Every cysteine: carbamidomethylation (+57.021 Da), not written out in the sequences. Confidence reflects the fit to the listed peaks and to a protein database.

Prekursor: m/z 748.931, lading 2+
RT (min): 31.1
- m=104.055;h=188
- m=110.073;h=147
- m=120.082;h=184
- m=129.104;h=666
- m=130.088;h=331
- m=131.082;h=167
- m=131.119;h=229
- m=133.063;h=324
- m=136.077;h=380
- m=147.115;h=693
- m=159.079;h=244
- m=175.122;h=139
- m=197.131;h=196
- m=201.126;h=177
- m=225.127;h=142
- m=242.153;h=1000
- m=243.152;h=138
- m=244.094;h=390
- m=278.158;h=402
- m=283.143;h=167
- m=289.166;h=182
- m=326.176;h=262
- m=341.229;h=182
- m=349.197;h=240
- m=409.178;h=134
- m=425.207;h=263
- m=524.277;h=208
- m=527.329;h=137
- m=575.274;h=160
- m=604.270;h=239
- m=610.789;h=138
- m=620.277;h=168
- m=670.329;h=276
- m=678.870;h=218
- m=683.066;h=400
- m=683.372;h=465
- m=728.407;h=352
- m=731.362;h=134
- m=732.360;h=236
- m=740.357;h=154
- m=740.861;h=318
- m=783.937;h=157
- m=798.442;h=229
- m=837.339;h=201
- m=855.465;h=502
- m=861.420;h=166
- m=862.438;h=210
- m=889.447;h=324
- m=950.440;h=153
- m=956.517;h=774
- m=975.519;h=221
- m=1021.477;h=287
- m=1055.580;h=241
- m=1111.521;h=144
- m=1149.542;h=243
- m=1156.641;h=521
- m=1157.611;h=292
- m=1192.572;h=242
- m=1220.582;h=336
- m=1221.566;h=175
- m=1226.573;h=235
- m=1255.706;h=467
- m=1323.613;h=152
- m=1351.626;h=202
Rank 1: IQVTVTGPSSPSPVK
Estimated confidence: 99%
Mods: none; Molecular formula: C66H113N17O22; Monoisotopic mass: 1495.8246 Da; Explained intensity: 36%; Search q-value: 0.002; Species: Homo sapiens; Measured neutral mass: 1495.847 Da
Ion assignments:
- 129.104: y1-H2O
- 130.088: y1-NH3
- 147.115: y1
- 225.127: b2-NH3
- 242.153: b2
- 341.229: b3
- 527.329: y5
- 683.372: y7-H2O
- 798.442: y8
- 855.465: y9
- 956.517: y10
- 1055.580: y11
- 1156.641: y12
- 1255.706: y13

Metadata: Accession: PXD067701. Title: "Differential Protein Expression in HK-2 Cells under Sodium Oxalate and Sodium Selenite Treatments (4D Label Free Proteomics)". The biological source of the sample is Homo sapiens. Experimental condition: strain: HK-2; material: cells; treatment: sodium oxalate. enzyme=trypsin. Tandem mass spectra were obtained on Q Exactive by means of HCD fragmentation.